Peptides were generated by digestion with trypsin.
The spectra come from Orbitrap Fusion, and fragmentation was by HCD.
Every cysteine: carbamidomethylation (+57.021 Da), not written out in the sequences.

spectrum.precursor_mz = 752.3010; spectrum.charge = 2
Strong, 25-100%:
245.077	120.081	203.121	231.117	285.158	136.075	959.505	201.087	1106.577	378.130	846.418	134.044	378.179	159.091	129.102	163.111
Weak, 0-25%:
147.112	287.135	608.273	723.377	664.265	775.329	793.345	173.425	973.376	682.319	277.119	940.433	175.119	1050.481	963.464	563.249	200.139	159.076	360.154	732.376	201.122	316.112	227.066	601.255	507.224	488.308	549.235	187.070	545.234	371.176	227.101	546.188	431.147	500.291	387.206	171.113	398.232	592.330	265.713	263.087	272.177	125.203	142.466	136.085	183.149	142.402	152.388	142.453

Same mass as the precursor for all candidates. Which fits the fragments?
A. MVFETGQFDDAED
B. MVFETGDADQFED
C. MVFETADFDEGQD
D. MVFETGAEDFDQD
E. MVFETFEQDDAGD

A
How many b and y ions does each candidate match? 8 for A, 6 for B, 5 for C, 5 for D and 5 for E.

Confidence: high
Explained peaks:
134.04 y1
263.09 y2
231.12 b2
378.18 b3
507.22 b4
608.27 b5
793.35 b7
940.43 b8
245.08 y2-H2O
316.11 y3-H2O
431.15 y4-H2O
775.33 b7-H2O
203.12 a2
287.14 int TGQ
378.13 int FDD
120.08 Imm-F